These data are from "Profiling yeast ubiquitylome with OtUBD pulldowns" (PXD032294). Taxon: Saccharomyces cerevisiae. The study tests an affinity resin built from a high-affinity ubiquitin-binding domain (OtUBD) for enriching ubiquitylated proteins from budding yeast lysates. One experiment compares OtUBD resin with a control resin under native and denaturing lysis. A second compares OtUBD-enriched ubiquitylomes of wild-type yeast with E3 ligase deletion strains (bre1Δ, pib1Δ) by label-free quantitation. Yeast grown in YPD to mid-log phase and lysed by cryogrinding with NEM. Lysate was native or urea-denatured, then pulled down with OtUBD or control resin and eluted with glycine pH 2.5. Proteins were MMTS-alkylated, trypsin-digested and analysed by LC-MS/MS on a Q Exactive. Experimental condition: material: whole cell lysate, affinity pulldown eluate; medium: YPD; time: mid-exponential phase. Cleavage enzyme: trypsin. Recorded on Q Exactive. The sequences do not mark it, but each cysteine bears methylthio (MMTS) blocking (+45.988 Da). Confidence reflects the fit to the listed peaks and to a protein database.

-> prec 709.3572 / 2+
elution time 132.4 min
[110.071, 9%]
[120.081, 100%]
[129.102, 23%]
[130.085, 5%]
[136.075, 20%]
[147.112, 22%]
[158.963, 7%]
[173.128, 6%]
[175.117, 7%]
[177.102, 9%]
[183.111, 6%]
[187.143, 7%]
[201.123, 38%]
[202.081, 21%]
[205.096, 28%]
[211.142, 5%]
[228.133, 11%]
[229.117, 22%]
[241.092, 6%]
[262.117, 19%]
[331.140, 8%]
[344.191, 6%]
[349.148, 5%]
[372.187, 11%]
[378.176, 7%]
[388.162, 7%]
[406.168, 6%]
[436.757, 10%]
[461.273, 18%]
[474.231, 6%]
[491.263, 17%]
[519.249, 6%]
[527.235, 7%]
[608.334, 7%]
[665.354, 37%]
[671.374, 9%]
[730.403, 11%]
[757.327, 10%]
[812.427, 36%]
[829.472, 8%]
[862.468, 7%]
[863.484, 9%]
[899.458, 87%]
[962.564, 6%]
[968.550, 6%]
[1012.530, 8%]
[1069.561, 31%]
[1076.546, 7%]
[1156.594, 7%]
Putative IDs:
1) FGGSGLSFGFSNIK	near certain, 99%
Calculated mass: 1416.7038 Da | Precursor mass error: -2.8 ppm | Bond coverage: 10 of 13 | Order taken from the database: F1-G2, S11-I13
Fragment matches:
[110.071, 9%] "unknown"
[120.081, 100%] "F immonium"
[129.102, 23%] "y1-H2O+"
[130.085, 5%] "y1-NH3+"
[136.075, 20%] "unknown"
[147.112, 22%] "y1+"
[158.963, 7%] "unknown"
[173.128, 6%] "int(LS-CO)"
[175.117, 7%] "unknown"
[177.102, 9%] "a2+"
[183.111, 6%] "int(LS-H2O)"
[187.143, 7%] "unknown"
[201.123, 38%] "int(LS)"
[202.081, 21%] "int(SN)"
[205.096, 28%] "b2+"
[211.142, 5%] "unknown"
[228.133, 11%] "int(NI)"
[229.117, 22%] "unknown"
[241.092, 6%] "unknown"
[262.117, 19%] "b3+"
[331.140, 8%] "b4-H2O+"
[344.191, 6%] "unknown"
[349.148, 5%] "b4+"
[372.187, 11%] "unknown"
[378.176, 7%] "a5+"
[388.162, 7%] "b5-H2O+"
[406.168, 6%] "b5+"
[436.757, 10%] "unknown"
[461.273, 18%] "y4+"
[474.231, 6%] "unknown"
[491.263, 17%] "unknown"
[519.249, 6%] "b6+"
[527.235, 7%] "unknown"
[608.334, 7%] "y5+"
[665.354, 37%] "y6+"
[671.374, 9%] "unknown"
[730.403, 11%] "unknown"
[757.327, 10%] "unknown"
[812.427, 36%] "y7+"
[829.472, 8%] "unknown"
[862.468, 7%] "unknown"
[863.484, 9%] "unknown"
[899.458, 87%] "y8+"
[962.564, 6%] "unknown"
[968.550, 6%] "unknown"
[1012.530, 8%] "y9+"
[1069.561, 31%] "y10+"
[1076.546, 7%] "unknown"
[1156.594, 7%] "y11+"